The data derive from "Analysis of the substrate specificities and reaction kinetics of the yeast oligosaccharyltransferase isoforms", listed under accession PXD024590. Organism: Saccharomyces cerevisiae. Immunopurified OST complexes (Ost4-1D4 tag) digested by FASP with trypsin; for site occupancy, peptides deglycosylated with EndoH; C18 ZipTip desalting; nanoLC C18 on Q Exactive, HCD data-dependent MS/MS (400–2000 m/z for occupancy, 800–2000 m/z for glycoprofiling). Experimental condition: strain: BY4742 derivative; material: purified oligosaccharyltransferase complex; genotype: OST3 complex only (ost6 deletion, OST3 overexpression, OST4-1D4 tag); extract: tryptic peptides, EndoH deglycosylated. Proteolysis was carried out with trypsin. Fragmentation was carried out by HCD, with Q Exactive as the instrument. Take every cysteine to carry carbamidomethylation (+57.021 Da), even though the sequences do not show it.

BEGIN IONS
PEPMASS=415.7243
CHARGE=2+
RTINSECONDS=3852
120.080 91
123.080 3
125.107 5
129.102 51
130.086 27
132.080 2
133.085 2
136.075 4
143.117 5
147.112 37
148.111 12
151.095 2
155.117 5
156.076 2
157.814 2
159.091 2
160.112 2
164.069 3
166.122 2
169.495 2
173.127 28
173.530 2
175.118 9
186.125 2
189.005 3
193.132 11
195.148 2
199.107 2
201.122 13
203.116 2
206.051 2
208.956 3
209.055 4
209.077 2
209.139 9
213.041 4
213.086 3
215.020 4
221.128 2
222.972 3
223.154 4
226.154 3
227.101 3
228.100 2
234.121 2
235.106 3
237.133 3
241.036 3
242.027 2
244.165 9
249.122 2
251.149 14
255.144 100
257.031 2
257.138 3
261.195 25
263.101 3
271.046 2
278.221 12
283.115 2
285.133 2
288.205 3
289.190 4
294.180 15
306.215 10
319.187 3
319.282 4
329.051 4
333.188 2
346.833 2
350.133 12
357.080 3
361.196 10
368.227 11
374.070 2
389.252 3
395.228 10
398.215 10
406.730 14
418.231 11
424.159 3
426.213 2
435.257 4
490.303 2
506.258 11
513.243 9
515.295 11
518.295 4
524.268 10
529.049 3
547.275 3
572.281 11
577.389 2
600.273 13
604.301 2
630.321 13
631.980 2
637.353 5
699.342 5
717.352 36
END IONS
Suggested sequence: LSDFLHV, probability 98%
Formula: C39H59N9O11 | Monoisotopic mass: 829.4334 Da | Intensity explained: 40% | Protein: Dolichyl-diphosphooligosaccharide--protein glycosyltransferase subunit 1 (OST1, P41543) | Protein positions: 345-351 | Protein's organism: Saccharomyces cerevisiae | Measured neutral mass: 829.434 Da
Annotated peaks: 120.080 (immonium F); 173.127 (a2); 201.122 (b2); 237.133 (y2-H2O); 255.144 (y2); 350.133 (int SDF); 368.227 (y3); 398.215 (int FLH); 513.243 (int DFLH); 515.295 (y4); 630.321 (y5); 699.342 (y6-H2O); 717.352 (y6)